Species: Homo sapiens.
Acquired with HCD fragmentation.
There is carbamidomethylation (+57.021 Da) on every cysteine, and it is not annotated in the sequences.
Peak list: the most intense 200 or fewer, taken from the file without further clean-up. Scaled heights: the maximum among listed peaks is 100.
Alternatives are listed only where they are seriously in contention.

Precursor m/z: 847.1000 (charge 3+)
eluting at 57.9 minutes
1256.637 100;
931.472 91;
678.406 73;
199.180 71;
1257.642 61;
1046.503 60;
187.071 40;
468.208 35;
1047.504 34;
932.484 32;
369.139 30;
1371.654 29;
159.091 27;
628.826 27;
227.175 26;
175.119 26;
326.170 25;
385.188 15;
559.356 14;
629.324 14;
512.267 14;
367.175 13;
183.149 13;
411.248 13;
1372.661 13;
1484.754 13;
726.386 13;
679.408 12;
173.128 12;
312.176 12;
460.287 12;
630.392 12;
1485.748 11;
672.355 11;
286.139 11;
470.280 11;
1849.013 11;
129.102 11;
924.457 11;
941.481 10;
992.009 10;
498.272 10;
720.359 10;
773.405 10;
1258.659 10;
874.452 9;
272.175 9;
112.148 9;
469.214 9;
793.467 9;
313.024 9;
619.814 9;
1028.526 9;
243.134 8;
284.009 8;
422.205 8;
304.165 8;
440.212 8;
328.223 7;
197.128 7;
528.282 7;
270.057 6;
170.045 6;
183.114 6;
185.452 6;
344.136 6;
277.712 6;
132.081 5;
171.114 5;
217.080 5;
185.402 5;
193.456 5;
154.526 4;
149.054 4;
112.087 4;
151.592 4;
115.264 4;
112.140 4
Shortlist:
  ILTDN(+0.98)PTWIIDPIDGTTNFVHR (confidence 90%)
  ILTDNPTWIIDPIDGTTNFVHR via the M+1 peak (confidence 10%)
Either deamidation, or the instrument picked a heavier isotope.
Formula: C115H175N29O36
Monoisotopic mass: 2538.2755 Da
Error: +1.1 ppm
Matched intensity: 61%
Bond coverage: 13 of 21
Precursor neutral mass: 2538.278 Da
Peak annotations for the leading candidate: 1256.637: y11 | 931.472: y8 | 199.180: a2 | 1257.642: y11+i | 1046.503: y9 | 1047.504: y9+i | 932.484: y8+i | 1371.654: y12 | 159.091: Imm-W | 628.826: y11^2 | 227.175: b2 | 175.119: y1 | 326.170: internal IDP | 385.188: internal PTW | 629.324: y11^2+i | 367.175: internal PTW-18 | 411.248: y3 | 1372.661: y12+i | 1484.754: y13 | 726.386: internal PTWIID | 312.176: y2 | 1485.748: y13+i | 672.355: y5 | 286.139: internal IDG | 924.457: b8-18 | 498.272: internal PTWI | 773.405: y6 | 874.452: y7 | 619.814: y11-18^2 | 328.223: b3 | 528.282: internal WIID | 217.080: internal TD | 112.087: Imm-R-17